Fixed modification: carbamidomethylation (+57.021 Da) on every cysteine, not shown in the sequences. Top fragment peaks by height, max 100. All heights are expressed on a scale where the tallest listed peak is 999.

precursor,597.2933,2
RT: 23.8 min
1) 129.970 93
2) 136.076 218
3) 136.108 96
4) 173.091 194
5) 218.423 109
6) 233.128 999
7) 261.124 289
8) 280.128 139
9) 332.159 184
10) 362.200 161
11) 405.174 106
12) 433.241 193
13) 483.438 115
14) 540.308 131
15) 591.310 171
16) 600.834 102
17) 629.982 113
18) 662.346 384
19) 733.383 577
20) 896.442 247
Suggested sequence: EAPYAASAAGSAK
Assignment confidence: firm
Other candidates: none in contention
PTMs: none | Monoisotopic mass: 1192.5724 Da | Error: -0.3 ppm | Share of listed intensity explained: 81% | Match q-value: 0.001 | Measured neutral mass: 1192.572 Da | Stretches of unproven order: E1-P3, S7-A8, G10-K13
Assigned peaks: {"136.08": "immonium Y", "173.09": "a2", "233.13": "internal-PY-CO", "261.12": "internal-PY", "280.13": "b3-H2O", "332.16": "internal-APY", "362.20": "y4", "433.24": "y5", "591.31": "y7", "662.35": "y8", "733.38": "y9", "896.44": "y10"}

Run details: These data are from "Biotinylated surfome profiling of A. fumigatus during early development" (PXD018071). The sample under study is from Aspergillus fumigatus CEA10. Sample details: strain: CEA10; extract: SDS buffer extract. Enzyme: trypsin. Instrument for these spectra: Q Exactive HF.